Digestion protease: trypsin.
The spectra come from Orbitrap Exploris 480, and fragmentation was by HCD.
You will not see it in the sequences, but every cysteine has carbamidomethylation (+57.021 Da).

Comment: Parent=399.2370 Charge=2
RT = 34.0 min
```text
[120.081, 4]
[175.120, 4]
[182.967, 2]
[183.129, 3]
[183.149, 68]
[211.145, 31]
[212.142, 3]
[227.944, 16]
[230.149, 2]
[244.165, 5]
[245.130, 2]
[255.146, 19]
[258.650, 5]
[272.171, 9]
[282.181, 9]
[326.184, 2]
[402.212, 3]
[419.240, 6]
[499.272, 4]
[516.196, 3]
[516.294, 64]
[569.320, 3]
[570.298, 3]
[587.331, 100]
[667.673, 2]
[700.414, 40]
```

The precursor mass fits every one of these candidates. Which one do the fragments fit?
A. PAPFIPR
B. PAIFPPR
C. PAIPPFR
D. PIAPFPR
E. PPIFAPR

Candidate D.

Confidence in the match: 99%
Labelled peaks:
175.120 → y1+
272.171 → y2+
419.240 → y3+
516.294 → y4+
258.650 → y4++
587.331 → y5+
700.414 → y6+
211.145 → b2+
282.181 → b3+
255.146 → y2-NH3+
402.212 → y3-NH3+
499.272 → y4-NH3+
570.298 → y5-NH3+
183.149 → a2+
245.130 → internal-PF
120.081 → Imm-F